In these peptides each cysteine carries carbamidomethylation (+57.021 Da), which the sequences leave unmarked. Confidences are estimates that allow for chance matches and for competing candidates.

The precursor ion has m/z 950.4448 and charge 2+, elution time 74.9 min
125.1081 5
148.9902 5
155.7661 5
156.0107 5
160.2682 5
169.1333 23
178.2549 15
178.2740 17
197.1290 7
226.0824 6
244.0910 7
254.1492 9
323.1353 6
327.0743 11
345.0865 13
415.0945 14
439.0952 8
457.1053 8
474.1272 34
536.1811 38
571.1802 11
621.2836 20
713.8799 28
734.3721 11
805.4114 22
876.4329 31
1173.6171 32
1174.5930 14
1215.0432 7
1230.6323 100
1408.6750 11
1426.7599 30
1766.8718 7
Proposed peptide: CSN[-17.0265]EPVGPSIAALTSEER
Estimated confidence: 75%
Other possibilities: anything else (prob. 25%)
Precursor neutral mass: 1898.875 Da
Ions assigned: {"169.1333": "internal PV-28", "197.1290": "internal PV", "254.1492": "internal PVG", "327.0743": "b3-18", "345.0865": "b3", "457.1053": "b4-17", "474.1272": "b4", "571.1802": "b5", "621.2836": "y5", "713.8799": "y14^2", "734.3721": "y6", "805.4114": "y7", "876.4329": "y8", "1173.6171": "y11", "1230.6323": "y12", "1426.7599": "y14"}

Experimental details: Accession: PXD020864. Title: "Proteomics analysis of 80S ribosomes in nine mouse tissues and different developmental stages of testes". Species: Mus musculus. Sample details: material: kidney; time: adult; extract: 80S ribosome (monosome) proteins. Cleavage enzyme: trypsin. Spectra were recorded on Orbitrap Fusion Lumos using HCD fragmentation.